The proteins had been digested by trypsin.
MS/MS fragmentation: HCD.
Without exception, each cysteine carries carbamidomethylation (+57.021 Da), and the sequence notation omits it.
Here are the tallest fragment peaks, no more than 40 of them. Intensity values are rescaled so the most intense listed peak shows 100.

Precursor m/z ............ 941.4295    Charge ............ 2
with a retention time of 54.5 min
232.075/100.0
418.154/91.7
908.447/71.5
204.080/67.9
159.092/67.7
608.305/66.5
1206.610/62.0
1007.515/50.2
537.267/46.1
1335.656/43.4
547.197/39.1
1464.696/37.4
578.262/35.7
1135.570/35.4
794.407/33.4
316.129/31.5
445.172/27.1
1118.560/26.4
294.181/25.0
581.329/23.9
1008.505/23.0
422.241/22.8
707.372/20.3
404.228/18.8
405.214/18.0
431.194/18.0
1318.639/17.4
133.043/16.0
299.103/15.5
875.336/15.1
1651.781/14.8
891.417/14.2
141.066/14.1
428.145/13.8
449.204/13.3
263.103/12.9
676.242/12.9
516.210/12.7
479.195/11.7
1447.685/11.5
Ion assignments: 294.181 y2 +FK | 422.241 y3 +Q | 537.267 y4 +D | 608.305 y5 +A | 707.372 y6 +V | 794.407 y7 +S | 908.447 y8 +N | 1007.515 y9 +V | 1135.570 y10 +Q | 1206.610 y11 +A | 1335.656 y12 +E | 1464.696 y13 +E | 232.075 b2 +CA | 418.154 b3 +W | 547.197 b4 +E | 676.242 b5 +E | 875.336 b7 +AQ | 404.228 y3-H2O | 405.214 y3-NH3 | 891.417 y8-NH3 | 1318.639 y12-NH3 | 133.043 a1 | 204.080 a2 | 316.129 internal-WE | 445.172 internal-WEE | 516.210 internal-AWEE | 159.092 immonium W
Top candidate: CAWEEAQVNSVADQFK
Conf.: 99%
Mods: only the fixed ones | Precursor mass error: +4.3 ppm | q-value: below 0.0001 | Stretches of unproven order: C1-A2, F15-K16